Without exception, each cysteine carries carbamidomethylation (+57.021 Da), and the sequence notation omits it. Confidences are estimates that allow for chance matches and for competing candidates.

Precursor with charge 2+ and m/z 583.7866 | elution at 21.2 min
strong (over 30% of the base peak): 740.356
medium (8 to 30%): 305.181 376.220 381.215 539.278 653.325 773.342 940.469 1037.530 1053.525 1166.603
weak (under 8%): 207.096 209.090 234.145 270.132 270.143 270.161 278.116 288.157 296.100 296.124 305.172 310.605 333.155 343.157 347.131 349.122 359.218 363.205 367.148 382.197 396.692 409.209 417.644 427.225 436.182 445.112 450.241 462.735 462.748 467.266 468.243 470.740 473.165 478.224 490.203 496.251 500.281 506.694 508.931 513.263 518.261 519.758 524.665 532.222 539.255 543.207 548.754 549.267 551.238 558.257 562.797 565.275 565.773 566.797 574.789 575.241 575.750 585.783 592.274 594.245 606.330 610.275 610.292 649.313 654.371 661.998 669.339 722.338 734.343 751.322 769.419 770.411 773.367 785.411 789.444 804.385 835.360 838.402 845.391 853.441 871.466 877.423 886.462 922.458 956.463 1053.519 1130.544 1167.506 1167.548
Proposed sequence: EPSLSNYAASK
Est. probability: 0.99
Elemental formula: C50H79N13O19; Calculated mass: 1165.5615 Da; Precursor error: -2.5 ppm; Intensity explained: 54%; Bond coverage: 9 of 10; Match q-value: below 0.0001; Species: Caulobacter vibrioides; Observed mass: 1165.559 Da; Order not shown by the fragments: S10-K11
Explained peaks:
209.090 b(2)-H2O
234.145 y(2)
270.143 y(5)++
288.157 y(3)-NH3
296.124 b(3)-H2O
305.181 y(3)
376.220 y(4)
409.209 b(4)-H2O
427.225 b(4)
436.182 int SNYA
470.740 y(9)++
539.278 y(5)
574.789 precursor-H2O++
610.275 b(6)-H2O
653.325 y(6)
722.338 y(7)-H2O
740.356 y(7)
773.342 b(7)-H2O
853.441 y(8)
922.458 y(9)-H2O
940.469 y(9)
1037.530 y(10)

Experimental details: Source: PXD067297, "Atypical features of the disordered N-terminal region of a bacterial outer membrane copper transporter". Biological source: Caulobacter vibrioides NA1000. Conditions of this sample: strain: NA1000; medium: PYE. Proteolytic enzyme: trypsin. The measurements were made on timsTOF Pro.